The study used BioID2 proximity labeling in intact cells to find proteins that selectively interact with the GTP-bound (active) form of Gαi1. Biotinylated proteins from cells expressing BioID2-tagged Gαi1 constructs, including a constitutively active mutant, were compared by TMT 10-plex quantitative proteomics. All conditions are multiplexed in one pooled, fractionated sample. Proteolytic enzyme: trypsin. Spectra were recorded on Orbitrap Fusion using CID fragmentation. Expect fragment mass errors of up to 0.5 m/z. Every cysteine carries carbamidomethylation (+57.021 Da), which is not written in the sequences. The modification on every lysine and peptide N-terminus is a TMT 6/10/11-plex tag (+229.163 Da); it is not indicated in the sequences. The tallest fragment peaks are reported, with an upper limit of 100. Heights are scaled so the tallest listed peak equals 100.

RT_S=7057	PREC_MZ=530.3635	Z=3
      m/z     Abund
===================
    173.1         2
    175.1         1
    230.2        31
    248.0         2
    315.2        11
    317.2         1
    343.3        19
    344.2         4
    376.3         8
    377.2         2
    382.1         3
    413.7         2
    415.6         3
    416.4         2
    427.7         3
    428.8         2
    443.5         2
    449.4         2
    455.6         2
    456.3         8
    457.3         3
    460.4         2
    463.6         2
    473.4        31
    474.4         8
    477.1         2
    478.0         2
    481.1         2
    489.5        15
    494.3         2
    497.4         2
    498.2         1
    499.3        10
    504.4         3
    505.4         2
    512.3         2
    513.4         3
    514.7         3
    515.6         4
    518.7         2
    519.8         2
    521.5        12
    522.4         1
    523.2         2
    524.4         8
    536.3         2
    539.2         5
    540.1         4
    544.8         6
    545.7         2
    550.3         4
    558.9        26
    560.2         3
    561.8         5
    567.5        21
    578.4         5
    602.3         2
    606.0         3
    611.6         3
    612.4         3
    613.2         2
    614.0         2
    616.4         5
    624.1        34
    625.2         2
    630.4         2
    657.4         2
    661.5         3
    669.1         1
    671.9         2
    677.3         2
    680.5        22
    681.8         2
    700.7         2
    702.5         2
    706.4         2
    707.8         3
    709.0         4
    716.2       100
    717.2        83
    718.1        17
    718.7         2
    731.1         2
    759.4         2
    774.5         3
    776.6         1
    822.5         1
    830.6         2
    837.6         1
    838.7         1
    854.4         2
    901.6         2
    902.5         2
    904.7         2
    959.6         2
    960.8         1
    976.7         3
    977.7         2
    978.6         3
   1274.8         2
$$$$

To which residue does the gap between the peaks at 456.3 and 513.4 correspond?
Here the gap is 57.1, a match for glycine (G) with its residue mass of 57.0.

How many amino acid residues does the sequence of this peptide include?
Peptide length = 8 residues.

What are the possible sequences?
IIGVFKPK 0.99

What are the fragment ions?
376.3 y1
473.4 y2
489.5 y4++
567.5 y6++
624.1 y7++
343.3 b1
456.3 b2
513.4 b3
612.4 b4
558.9 b6++
315.2 a1
524.4 parent-H2O+++
377.2 y1 isotope
457.3 b2 isotope
474.4 y2 isotope

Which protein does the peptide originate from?
Phosphatidylinositol 4-kinase type 2-beta (PI4K2B, Q8TCG2), residues 143 to 150.

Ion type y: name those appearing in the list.
y1, y2, y4, y6 and y7.

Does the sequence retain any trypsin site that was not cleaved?
Count: 0.

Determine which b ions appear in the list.
b1, b2, b3, b4 and b6.